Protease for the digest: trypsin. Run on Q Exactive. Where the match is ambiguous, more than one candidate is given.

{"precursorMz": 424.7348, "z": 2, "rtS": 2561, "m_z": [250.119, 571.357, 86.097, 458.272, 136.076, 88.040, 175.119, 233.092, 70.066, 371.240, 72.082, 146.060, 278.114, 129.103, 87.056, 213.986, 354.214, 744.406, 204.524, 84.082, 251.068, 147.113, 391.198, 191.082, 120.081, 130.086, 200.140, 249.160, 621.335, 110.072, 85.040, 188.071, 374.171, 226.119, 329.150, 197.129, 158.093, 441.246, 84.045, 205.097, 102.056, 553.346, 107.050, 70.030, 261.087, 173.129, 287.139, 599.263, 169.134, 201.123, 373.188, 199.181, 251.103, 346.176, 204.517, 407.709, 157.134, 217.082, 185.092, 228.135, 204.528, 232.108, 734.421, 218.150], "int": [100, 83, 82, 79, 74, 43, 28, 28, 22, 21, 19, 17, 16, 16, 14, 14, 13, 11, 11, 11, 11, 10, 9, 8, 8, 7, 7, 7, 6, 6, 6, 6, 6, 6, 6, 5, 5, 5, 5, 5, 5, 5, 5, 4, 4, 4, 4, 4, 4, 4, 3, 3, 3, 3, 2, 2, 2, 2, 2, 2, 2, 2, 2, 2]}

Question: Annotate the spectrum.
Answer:
- y1, 175.119
- y3, 371.240
- y4, 458.272
- y5, 571.357
- y6, 734.421
- b2, 278.114
- b3, 391.198
- y1-NH3, 158.093
- y3-NH3, 354.214
- y4-NH3, 441.246
- y5-H2O, 553.346
- b2-NH3, 261.087
- b3-H2O, 373.188
- b3-NH3, 374.171
- a1, 87.056
- a2, 250.119
- int. PV-CO, 169.134
- int. LS-CO, 173.129
- int. SP, 185.092
- int. PV, 197.129
- int. LS, 201.123
- imm(P), 70.066
- imm(V), 72.082
- imm(L/I), 86.097
- imm(Y), 136.076

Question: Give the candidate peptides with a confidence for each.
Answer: NYLSPVR
Reliability: 99%

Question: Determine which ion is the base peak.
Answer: The ion a2 gives the peak at m/z 250.119; it corresponds to the first 2 residues (NY), charge 1+, minus CO.

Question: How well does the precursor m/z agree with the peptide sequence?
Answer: The calculated m/z equals 424.7349; accordingly, the error equals -0.2 ppm.

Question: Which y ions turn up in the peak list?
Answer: y1, y3, y4, y5 and y6.